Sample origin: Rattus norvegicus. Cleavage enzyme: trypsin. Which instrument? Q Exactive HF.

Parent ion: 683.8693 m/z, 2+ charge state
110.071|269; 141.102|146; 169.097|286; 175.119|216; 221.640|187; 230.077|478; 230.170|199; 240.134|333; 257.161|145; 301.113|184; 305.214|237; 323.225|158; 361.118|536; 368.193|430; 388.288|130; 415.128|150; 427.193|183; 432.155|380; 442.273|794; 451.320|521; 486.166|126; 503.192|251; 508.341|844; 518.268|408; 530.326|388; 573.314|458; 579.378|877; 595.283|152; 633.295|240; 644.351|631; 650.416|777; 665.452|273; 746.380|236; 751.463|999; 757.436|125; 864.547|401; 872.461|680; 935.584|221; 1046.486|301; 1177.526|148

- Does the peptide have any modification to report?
  Yes. The peptide carries the following: a TMTpro tag on K11.

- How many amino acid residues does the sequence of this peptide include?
  A total of 11 residues.

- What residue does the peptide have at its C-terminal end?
  It is lysine (K).

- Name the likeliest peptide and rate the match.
  NDMAALTAAGK[+304.2071]
P(correct): 99%
Runners-up: none

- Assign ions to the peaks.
  751.463  y5
579.378  y3
508.341  y2
650.416  y4
361.118  b3
451.320  y1
230.077  b2
864.547  y6
432.155  b4
503.192  b5
305.214  whole tag
935.584  y7
415.128  b4-NH3
486.166  b5-NH3

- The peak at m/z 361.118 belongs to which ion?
  m/z 361.118 is assigned as b3, that is, the first 3 residues (NDM), charge 1+.

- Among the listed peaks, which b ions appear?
  b2, b3, b4 and b5.